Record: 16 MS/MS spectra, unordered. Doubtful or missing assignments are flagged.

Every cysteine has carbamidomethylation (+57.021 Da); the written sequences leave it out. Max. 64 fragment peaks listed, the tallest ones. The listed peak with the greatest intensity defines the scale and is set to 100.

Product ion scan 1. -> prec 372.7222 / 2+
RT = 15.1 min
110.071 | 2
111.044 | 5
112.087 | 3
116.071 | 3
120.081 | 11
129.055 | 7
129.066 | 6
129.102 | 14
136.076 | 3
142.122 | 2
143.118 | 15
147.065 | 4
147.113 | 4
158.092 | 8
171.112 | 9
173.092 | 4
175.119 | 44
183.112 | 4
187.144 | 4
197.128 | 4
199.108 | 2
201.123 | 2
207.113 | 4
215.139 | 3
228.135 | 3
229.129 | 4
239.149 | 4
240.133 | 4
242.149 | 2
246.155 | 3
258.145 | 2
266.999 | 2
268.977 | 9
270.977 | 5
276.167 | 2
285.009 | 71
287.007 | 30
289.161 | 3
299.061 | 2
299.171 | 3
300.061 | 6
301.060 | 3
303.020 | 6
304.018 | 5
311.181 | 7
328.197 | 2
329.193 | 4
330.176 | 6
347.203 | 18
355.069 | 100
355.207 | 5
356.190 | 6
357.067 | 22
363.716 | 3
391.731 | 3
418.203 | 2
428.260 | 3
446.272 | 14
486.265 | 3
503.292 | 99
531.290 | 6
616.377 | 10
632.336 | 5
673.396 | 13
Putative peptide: AGLGVTAR
Match confidence: 90%
Matched intensity: 38%
Precursor neutral mass: 743.430 Da
Ions assigned: 175.119 y1, 246.155 y2, 347.203 y3, 446.272 y4, 503.292 y5, 616.377 y6, 673.396 y7, 129.066 b2, 242.149 b3, 299.171 b4, 158.092 y1-NH3, 229.129 y2-NH3, 329.193 y3-H2O, 330.176 y3-NH3, 428.260 y4-H2O, 486.265 y5-NH3, 328.197 y7-H2O++, 363.716 precursor-H2O++, 228.135 internal GLG, 240.133 internal GVT-H2O, 258.145 internal GVT, 112.087 R-NH3 immonium

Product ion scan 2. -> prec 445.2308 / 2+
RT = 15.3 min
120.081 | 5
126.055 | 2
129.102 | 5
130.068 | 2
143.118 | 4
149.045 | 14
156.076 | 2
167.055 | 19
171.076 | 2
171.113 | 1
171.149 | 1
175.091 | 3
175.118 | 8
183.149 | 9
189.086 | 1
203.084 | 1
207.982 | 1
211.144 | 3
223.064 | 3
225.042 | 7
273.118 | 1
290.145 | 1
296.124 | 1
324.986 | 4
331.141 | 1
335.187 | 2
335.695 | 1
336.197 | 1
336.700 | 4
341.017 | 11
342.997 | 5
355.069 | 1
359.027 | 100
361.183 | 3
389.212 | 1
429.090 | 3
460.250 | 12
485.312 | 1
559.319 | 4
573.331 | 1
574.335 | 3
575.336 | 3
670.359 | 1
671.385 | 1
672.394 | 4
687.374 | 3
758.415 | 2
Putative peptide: MAQVAVDR
Match confidence: 99%
Matched intensity: 15%
Precursor neutral mass: 888.447 Da
Ions assigned: 175.118 y1, 290.145 y2, 389.212 y3, 460.250 y4, 559.319 y5, 687.374 y6, 758.415 y7, 203.084 b2, 331.141 b3, 273.118 y2-NH3, 335.187 y6-H2O++, 175.091 a2

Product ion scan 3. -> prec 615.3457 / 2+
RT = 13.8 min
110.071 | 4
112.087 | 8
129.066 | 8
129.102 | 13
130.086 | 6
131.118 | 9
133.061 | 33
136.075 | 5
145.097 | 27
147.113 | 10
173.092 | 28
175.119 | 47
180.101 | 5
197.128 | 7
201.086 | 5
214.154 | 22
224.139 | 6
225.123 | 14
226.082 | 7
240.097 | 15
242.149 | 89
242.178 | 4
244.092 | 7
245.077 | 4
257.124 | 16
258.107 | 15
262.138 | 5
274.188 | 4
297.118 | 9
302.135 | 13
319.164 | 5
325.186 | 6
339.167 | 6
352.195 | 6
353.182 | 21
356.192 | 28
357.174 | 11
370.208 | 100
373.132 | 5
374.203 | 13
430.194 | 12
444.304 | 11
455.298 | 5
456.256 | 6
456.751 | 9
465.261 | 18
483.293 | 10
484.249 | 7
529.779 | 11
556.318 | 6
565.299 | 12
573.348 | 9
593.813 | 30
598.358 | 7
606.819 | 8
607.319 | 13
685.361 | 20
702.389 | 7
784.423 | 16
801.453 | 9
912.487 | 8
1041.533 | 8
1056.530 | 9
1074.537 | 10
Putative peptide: no reliable match
Precursor neutral mass: 1228.677 Da

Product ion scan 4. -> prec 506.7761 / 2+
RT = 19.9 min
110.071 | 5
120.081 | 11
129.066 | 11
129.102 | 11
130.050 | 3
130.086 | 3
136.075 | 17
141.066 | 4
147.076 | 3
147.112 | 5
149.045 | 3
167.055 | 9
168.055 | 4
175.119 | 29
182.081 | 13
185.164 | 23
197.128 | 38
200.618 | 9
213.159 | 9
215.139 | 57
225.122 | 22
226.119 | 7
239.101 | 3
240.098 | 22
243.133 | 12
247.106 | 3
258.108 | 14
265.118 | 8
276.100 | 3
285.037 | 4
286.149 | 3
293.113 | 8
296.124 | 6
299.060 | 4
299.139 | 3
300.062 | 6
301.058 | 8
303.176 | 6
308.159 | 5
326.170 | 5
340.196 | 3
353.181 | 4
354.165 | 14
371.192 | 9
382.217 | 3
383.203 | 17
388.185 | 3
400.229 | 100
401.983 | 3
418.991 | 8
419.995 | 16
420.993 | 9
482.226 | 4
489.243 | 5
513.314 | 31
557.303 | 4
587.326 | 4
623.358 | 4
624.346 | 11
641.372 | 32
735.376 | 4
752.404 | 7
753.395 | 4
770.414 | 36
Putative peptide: ELEQLPQR
Match confidence: 99%
Matched intensity: 58%
Precursor neutral mass: 1011.538 Da
Ions assigned: 175.119 y1, 303.176 y2, 400.229 y3, 513.314 y4, 641.372 y5, 770.414 y6, 243.133 b2, 286.149 y2-NH3, 382.217 y3-H2O, 383.203 y3-NH3, 624.346 y5-NH3, 752.404 y6-H2O, 225.122 b2-H2O, 354.165 b3-H2O, 482.226 b4-H2O, 215.139 a2, 226.119 internal PQ, 240.098 internal EQ-H2O, 258.108 internal EQ, 353.181 internal LEQ-H2O, 371.192 internal LEQ

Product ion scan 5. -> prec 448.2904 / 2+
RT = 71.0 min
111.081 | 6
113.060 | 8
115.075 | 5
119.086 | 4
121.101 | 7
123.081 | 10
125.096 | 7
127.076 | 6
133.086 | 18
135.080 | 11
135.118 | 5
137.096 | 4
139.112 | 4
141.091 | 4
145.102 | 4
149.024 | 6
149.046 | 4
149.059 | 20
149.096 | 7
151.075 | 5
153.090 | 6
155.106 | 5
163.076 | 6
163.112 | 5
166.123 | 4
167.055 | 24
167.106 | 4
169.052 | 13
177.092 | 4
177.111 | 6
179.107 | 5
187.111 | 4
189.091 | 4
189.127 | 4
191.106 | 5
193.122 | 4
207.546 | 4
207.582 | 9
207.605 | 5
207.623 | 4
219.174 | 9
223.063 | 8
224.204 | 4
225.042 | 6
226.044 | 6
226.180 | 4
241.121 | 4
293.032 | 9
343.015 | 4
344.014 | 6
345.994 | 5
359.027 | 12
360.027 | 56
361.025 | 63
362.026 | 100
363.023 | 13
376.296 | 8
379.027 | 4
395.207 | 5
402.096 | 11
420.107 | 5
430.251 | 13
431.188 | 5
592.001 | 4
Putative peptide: no peptide assigned
Precursor neutral mass: 894.566 Da

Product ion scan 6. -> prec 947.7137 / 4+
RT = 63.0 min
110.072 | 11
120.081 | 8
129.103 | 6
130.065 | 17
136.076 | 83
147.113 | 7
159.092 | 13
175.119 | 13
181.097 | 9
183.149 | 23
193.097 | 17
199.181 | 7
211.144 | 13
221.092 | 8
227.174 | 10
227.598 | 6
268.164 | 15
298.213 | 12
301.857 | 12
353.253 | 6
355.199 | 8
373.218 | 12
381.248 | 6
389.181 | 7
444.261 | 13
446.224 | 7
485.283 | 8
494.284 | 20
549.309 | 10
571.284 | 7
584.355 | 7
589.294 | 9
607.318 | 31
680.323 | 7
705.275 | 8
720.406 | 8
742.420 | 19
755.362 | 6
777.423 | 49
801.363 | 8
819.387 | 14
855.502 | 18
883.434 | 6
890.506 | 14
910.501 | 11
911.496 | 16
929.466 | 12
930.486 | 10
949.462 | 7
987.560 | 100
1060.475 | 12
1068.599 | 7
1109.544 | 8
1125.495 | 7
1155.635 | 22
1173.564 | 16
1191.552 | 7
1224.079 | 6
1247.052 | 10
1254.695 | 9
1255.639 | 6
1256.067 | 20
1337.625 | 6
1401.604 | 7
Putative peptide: DM(ox)GFTHIELLPINEHPFDGSWGYQPLGLYAPTR
Match confidence: 90%
Matched intensity: 60%
Precursor neutral mass: 3786.826 Da
Ions assigned: 175.119 y1, 373.218 y3, 444.261 y4, 607.318 y5, 720.406 y6, 777.423 y7, 890.506 y8, 987.560 y9, 494.284 y9++, 1060.475 b9, 1173.564 b10, 485.283 y9-H2O++, 549.309 y10-H2O++, 1247.052 b22-NH3++, 183.149 internal LP-CO, 193.097 internal GY-CO, 199.181 internal LL-CO, 211.144 internal LP, 221.092 internal GY, 227.174 internal LL, 268.164 internal PLG, 381.248 internal PLGL, 389.181 internal YQP, 110.072 H immonium, 120.081 F immonium, 136.076 Y immonium, 159.092 W immonium

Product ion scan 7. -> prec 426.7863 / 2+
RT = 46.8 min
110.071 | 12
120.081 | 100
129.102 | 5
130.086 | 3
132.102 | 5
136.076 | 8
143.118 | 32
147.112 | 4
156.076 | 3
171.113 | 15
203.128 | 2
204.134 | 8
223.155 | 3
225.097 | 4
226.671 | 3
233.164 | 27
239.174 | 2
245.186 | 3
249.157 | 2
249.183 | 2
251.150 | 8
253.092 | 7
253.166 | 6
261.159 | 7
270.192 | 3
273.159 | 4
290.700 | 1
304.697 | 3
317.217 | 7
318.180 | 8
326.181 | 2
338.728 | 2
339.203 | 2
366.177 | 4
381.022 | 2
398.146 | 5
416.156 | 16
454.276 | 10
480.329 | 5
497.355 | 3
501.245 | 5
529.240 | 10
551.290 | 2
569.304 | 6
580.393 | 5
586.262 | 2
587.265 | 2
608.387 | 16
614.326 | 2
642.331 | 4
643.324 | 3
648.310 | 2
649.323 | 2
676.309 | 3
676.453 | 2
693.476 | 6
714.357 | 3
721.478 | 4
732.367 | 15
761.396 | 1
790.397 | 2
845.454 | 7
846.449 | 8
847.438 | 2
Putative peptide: none found
Precursor neutral mass: 851.558 Da

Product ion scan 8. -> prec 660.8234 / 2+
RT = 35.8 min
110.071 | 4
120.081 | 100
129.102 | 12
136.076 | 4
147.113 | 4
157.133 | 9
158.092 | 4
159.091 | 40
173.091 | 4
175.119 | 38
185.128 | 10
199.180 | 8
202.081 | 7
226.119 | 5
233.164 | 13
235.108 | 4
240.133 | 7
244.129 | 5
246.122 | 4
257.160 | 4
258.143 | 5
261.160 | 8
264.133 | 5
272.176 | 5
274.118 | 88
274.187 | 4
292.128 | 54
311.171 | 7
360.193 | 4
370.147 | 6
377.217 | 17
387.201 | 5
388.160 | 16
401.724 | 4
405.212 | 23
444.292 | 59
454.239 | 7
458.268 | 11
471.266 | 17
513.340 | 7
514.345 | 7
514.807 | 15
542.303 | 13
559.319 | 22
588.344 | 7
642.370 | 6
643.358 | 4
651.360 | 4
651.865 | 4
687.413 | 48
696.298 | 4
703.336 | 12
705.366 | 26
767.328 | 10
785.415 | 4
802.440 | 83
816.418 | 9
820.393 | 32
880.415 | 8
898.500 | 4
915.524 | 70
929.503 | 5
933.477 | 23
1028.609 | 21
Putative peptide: NSWIDYAPAQR
Match confidence: 98%
Matched intensity: 23%
Precursor neutral mass: 1319.632 Da
Ions assigned: 175.119 y1, 471.266 y4, 542.303 y5, 705.366 y6, 820.393 y7, 933.477 y8, 202.081 b2, 388.160 b3, 158.092 y1-NH3, 454.239 y4-NH3, 370.147 b3-H2O, 240.133 internal APA, 387.201 internal SWI, 136.076 Y immonium, 159.091 W immonium

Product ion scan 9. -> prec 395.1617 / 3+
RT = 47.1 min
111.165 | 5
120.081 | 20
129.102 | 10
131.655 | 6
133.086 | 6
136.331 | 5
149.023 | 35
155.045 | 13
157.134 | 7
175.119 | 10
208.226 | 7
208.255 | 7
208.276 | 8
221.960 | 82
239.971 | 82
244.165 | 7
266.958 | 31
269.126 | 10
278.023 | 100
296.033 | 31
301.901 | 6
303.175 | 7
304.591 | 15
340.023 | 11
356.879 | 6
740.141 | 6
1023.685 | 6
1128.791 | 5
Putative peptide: no reliable match
Precursor neutral mass: 1182.463 Da

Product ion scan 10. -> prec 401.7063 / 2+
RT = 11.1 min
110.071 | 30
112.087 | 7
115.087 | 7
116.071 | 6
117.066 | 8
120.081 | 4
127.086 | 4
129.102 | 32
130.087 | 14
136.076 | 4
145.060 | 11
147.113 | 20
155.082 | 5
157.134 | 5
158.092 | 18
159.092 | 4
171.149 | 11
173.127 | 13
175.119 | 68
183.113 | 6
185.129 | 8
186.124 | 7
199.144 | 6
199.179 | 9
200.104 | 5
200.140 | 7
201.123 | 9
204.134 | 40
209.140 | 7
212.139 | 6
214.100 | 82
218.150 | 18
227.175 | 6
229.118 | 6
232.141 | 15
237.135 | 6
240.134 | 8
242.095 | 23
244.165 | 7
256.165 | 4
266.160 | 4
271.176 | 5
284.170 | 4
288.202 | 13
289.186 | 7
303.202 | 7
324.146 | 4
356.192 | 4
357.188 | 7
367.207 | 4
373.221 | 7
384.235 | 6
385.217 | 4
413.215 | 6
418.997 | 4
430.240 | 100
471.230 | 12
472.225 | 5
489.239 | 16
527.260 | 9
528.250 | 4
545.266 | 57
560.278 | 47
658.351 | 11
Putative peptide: GSLDGPTR
Match confidence: 90%
Matched intensity: 35%
Precursor neutral mass: 801.398 Da
Ions assigned: 175.119 y1, 373.221 y3, 430.240 y4, 545.266 y5, 658.351 y6, 145.060 b2, 158.092 y1-NH3, 356.192 y3-NH3, 413.215 y4-NH3, 527.260 y5-H2O, 240.134 b3-H2O, 117.066 a2, 112.087 R-NH3 immonium

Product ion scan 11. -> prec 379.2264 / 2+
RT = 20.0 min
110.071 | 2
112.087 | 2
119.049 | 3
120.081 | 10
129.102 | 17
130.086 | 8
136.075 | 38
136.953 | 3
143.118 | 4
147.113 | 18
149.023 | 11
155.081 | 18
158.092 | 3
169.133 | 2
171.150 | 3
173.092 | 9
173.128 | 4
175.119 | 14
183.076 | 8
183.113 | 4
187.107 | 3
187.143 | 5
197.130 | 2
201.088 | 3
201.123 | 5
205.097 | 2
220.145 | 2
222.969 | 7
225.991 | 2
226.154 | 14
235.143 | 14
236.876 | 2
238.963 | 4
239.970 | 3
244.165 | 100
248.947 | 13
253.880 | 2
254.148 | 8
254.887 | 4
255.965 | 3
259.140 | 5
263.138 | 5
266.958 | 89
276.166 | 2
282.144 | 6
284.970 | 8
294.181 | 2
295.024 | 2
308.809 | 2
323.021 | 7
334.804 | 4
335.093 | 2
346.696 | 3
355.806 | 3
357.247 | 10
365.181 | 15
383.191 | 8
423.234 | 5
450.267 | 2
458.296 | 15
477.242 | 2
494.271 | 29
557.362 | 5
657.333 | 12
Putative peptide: (ac)-SAISIPK
Match confidence: 65%
Alternative assignments: something else, probability 35%
Precursor neutral mass: 756.438 Da
Ions assigned: 147.113 y1, 244.165 y2, 357.247 y3, 557.362 y5, 201.088 b2, 129.102 y1-H2O, 130.086 y1-NH3, 226.154 y2-H2O, 183.076 b2-H2O, 383.191 b4-H2O, 173.092 a2

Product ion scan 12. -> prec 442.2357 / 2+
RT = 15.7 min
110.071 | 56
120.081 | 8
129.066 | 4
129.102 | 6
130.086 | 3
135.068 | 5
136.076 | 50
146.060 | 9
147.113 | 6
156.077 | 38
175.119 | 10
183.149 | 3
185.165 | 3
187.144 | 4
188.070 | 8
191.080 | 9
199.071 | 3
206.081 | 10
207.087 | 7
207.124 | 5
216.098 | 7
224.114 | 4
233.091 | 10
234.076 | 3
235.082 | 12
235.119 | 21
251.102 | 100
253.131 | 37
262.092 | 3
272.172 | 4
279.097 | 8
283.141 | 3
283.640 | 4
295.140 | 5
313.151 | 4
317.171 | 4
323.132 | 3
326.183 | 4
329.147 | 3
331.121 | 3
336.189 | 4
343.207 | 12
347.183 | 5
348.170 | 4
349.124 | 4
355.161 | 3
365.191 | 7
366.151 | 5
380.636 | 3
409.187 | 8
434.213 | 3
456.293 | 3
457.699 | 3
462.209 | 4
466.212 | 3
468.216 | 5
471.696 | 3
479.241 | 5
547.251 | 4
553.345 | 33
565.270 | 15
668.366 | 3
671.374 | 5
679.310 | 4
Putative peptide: TNDPLPAR
Match confidence: 70%
Alternative assignments: something else, probability 30%
Precursor neutral mass: 882.457 Da
Ions assigned: 175.119 y1, 343.207 y3, 456.293 y4, 553.345 y5, 668.366 y6, 216.098 b2, 331.121 b3, 326.183 y3-NH3, 199.071 b2-NH3

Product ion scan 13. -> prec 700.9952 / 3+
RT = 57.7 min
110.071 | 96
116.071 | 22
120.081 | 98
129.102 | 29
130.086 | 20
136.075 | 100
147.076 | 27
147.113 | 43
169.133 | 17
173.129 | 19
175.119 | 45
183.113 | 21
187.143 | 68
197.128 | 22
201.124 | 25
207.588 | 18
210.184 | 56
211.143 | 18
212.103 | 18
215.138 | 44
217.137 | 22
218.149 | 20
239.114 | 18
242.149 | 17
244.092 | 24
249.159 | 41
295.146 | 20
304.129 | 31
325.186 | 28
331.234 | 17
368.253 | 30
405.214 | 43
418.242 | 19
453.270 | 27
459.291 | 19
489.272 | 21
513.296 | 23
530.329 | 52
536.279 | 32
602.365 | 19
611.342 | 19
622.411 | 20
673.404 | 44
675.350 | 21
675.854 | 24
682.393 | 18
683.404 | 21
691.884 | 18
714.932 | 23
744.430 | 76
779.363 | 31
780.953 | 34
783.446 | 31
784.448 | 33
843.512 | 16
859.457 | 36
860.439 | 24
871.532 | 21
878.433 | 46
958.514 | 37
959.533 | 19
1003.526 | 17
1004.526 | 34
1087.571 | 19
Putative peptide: not identified
Precursor neutral mass: 2099.964 Da

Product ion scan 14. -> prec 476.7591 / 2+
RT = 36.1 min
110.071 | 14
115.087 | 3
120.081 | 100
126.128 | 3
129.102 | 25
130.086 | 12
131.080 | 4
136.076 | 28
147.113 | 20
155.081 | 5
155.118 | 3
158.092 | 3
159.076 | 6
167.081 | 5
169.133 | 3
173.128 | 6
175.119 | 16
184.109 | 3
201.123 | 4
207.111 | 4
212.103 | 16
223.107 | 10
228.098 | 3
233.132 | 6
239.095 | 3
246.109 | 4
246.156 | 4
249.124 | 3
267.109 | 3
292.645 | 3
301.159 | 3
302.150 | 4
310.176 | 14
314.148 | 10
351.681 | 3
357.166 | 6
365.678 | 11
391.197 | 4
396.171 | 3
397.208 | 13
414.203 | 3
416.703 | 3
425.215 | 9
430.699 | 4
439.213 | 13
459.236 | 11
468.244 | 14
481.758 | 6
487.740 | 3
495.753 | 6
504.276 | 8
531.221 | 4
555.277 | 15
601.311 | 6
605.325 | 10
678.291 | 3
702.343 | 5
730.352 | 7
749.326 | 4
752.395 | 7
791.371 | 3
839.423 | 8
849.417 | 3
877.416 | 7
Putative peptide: LSFTITDR
Match confidence: 90%
Matched intensity: 33%
Precursor neutral mass: 951.504 Da
Ions assigned: 175.119 y1, 391.197 y3, 504.276 y4, 605.325 y5, 752.395 y6, 839.423 y7, 201.123 b2, 158.092 y1-NH3, 173.128 a2, 468.244 precursor-NH3++, 120.081 F immonium

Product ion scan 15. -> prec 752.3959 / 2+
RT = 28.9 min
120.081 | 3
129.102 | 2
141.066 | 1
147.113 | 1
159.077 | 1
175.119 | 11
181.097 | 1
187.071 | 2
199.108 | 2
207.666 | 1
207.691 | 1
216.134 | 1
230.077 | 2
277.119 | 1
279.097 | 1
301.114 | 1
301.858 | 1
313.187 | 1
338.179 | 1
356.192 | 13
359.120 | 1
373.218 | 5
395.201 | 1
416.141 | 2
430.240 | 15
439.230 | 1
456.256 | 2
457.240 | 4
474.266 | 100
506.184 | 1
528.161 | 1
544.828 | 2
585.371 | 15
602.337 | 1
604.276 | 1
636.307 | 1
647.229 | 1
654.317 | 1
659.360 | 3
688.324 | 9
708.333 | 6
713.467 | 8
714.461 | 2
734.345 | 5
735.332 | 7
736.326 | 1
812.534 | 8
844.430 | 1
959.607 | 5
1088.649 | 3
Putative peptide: GENDEFVKPTVIR
Match confidence: 99%
Matched intensity: 26%
Precursor neutral mass: 1502.777 Da
Ions assigned: 175.119 y1, 585.371 y5, 713.467 y6, 812.534 y7, 959.607 y8, 1088.649 y9, 544.828 y9++, 602.337 y10++, 659.360 y11++, 187.071 b2, 301.114 b3, 416.141 b4, 528.161 b5-NH3, 159.077 a2, 359.120 internal END, 506.184 internal NDEF, 120.081 F immonium

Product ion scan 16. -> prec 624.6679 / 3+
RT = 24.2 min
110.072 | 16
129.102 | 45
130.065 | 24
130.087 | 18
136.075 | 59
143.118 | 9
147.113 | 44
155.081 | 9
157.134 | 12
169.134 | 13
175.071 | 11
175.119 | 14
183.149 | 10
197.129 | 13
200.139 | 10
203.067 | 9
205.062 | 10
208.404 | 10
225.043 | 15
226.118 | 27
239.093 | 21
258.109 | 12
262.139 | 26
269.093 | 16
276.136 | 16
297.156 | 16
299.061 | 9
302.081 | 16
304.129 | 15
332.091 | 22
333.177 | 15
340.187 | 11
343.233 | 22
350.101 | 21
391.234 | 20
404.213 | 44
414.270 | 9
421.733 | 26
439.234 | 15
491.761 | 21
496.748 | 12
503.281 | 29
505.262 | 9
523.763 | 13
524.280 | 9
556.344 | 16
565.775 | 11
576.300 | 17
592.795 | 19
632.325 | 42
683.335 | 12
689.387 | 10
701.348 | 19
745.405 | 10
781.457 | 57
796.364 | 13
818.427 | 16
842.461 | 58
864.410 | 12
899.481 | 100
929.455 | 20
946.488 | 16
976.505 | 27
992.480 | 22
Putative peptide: AKAEAETYQVPQAAAPVK
Match confidence: 99%
Matched intensity: 29%
Precursor neutral mass: 1870.982 Da
Ions assigned: 147.113 y1, 343.233 y3, 414.270 y4, 556.344 y6, 781.457 y8, 391.234 y8++, 200.139 b2, 701.348 b7, 864.410 b8, 992.480 b9, 129.102 y1-H2O, 130.087 y1-NH3, 683.335 b7-H2O, 297.156 internal PQA, 136.075 Y immonium

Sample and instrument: The digest was prepared with trypsin. The mass spectrometer used was Q Exactive, with HCD as the fragmentation method.